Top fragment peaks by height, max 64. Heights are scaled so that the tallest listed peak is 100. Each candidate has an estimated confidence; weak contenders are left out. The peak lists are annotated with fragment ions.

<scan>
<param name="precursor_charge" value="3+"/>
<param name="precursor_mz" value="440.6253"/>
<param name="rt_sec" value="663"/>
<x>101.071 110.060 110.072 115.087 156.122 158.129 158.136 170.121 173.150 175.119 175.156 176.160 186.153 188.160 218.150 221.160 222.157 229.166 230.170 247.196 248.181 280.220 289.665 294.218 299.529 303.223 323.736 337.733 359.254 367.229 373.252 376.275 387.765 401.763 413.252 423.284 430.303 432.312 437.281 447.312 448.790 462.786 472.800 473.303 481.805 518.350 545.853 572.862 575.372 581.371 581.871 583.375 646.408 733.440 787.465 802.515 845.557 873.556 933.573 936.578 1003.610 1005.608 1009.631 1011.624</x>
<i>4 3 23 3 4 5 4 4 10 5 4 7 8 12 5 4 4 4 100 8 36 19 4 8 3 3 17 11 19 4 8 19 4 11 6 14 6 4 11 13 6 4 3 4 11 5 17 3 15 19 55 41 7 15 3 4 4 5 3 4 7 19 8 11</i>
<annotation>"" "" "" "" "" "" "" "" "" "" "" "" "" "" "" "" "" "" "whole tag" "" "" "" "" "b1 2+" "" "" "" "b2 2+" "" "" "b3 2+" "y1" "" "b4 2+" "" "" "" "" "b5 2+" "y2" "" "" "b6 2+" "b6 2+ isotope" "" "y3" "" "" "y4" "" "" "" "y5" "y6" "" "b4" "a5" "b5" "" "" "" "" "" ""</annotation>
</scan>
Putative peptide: (tmt)-K(tmt)SAGAAK(tmt)
Match probability: 99%
Bonds covered: 6 of 6; Protein: Histone H1.4 (H1-4, P10412); Protein positions: 26-32; Taxon: Homo sapiens; Neutral mass: 1318.854 Da; Residues whose order the peaks leave open: none

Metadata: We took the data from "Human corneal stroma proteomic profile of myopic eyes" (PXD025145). Organism: Homo sapiens. Recorded for this sample: run type: fraction series; material: corneal stroma tissue (surgical lenticule); clinical group: myopia; tmt channels: low myopia (3 pools) and high myopia (3 pools); fraction: fraction 14. The peptides result from digestion with trypsin. The peptide ions were fragmented by HCD; the mass spectrometer was Q Exactive.